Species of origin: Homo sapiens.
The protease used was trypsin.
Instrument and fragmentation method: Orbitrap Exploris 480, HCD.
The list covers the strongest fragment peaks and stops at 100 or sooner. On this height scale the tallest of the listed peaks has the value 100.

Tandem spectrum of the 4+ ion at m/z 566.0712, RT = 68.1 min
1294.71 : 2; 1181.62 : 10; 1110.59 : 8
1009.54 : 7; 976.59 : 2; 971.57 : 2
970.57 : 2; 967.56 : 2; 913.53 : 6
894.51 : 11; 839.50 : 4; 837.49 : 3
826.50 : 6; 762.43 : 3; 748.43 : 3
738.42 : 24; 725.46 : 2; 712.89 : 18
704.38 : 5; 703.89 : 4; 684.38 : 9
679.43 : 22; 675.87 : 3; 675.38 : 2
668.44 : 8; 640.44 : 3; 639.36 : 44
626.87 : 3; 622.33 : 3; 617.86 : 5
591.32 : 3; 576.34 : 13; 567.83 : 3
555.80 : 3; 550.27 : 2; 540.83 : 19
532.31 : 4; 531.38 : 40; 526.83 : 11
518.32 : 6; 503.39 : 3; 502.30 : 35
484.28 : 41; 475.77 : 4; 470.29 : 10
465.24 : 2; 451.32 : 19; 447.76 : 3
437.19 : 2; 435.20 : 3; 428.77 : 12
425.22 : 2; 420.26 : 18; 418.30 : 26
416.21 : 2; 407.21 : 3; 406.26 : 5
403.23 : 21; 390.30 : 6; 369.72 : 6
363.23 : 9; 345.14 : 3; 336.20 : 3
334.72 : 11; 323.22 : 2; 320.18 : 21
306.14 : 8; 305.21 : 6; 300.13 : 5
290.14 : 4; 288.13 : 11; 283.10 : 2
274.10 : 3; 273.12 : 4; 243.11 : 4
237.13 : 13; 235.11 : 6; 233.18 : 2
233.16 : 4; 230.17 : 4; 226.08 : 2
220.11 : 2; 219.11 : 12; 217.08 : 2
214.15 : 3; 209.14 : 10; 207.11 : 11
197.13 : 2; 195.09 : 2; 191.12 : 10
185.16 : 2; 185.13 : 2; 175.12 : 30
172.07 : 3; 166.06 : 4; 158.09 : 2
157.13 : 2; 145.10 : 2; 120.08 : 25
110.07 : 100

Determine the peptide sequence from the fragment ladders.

Neutral precursor mass: 2260.256 Da, from m/z 566.0712 at charge 4+.

In the y series, reading runs from the C-terminus and begins at water plus a proton (19.018):
y1 175.12: +156.10 = R
y2 290.14: +115.02 = D
y3 403.23: +113.09 = L/I
y4 502.30: +99.07 = V
y5 639.36: +137.06 = H
y6 738.42: +99.06 = V
y7 837.49: +99.07 = V
y8 894.51: +57.02 = G
y9 1009.54: +115.03 = tentatively D
y10 1110.59: +101.05 = T
y11 1181.62: +71.03 = A
y12 1294.71: +113.09 = L/I
Interval from the last y ion to the full peptide (MH+): 966.55 = a gap that this step does not resolve

Stepping through the b ions from the N-terminus, beginning from a proton (1.007):
b1 418.30: +417.29 = L/I with the terminal +304.21
b2 531.38: +113.08 = L/I
b3 668.44: +137.06 = H
b4 725.46: +57.02 = G
b5 839.50: +114.04 = N
b6 967.56: +128.06 = Q

These steps get as far as (tmtpro)-LLHGNQLAT[115.03 Da]GVVHVLDR, leaving the gaps open. L stands for leucine or isoleucine, which have the same mass.

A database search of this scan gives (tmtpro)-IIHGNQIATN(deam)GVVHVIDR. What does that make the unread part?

115.03: N(deam), 115.027 by calculation
Its calculated mass is 2260.261 Da, and the precursor gives 2260.256.

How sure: 99%
Explained peaks: 175.12 [y1+], 290.14 [y2+], 403.23 [y3+], 502.30 [y4+], 639.36 [y5+], 320.18 [y5++], 738.42 [y6+], 369.72 [y6++], 837.49 [y7+], 894.51 [y8+], 447.76 [y8++], 1009.54 [y9+], 1110.59 [y10+], 555.80 [y10++], 1181.62 [y11+], 591.32 [y11++], 1294.71 [y12+], 418.30 [b1+], 531.38 [b2+], 668.44 [b3+], 334.72 [b3++], 725.46 [b4+], 363.23 [b4++], 839.50 [b5+], 420.26 [b5++], 967.56 [b6+], 484.28 [b6++], 540.83 [b7++], 576.34 [b8++], 626.87 [b9++], 684.38 [b10++], 712.89 [b11++], 762.43 [b12++], 158.09 [y1-NH3+], 273.12 [y2-NH3+], 622.33 [y5-NH3+], 475.77 [b6-NH3++], 532.31 [b7-NH3++], 567.83 [b8-NH3++], 617.86 [b9-H2O++], 675.38 [b10-H2O++], 675.87 [b10-NH3++], 703.89 [b11-H2O++], 704.38 [b11-NH3++], 390.30 [a1+], 503.39 [a2+], 640.44 [a3+], 157.13 [IA-CO internal], 172.07 [GN internal], 185.13 [IA internal], 195.09 [HG internal], 209.14 [VH-CO internal], 217.08 [TN(deam) internal], 237.13 [VH internal], 243.11 [NQ internal], 274.10 [TN(deam)G internal], 300.13 [GNQ internal], 336.20 [VVH internal], 345.14 [ATN(deam)G internal], 437.19 [HGNQ internal], 465.24 [HVID internal], 110.07 [immonium H], 305.21 [cleaved tag]